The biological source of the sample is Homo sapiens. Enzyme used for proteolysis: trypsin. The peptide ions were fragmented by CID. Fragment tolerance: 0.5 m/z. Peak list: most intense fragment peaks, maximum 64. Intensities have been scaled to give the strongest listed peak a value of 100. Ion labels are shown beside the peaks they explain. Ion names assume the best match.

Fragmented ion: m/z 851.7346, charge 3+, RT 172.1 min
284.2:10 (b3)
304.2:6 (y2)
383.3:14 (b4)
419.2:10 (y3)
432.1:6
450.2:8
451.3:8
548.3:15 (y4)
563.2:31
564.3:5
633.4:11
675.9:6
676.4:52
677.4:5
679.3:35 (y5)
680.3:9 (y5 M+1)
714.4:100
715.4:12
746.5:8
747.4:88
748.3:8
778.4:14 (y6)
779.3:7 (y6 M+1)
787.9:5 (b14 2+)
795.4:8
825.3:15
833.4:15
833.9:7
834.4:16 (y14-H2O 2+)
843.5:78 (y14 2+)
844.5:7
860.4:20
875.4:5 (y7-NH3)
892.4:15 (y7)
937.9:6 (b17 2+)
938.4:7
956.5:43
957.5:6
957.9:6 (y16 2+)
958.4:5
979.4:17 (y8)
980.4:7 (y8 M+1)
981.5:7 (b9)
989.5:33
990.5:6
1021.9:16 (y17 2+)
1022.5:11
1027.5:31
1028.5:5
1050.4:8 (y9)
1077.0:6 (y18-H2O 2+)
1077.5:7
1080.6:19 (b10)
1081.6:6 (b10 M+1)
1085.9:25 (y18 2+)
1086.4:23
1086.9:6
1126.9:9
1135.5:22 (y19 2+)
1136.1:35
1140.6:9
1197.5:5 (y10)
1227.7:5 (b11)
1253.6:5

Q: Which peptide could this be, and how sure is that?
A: (+42.01)-AAVVQQNDLVFEFASNVMEDER - near certain

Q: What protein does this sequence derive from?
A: ETS-related transcription factor Elf-1 (ELF1, P32519), residues 2 to 23.

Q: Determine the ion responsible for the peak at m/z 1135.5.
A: It is y19 2+ at m/z 1135.5: the last 19 residues (VQQNDLVFEFASNVMEDER), charge 2+.

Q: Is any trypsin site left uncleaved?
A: There are none.

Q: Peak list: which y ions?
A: y2, y3, y4, y5, y6, y7, y8, y9, y10, y14, y16, y17, y18 and y19.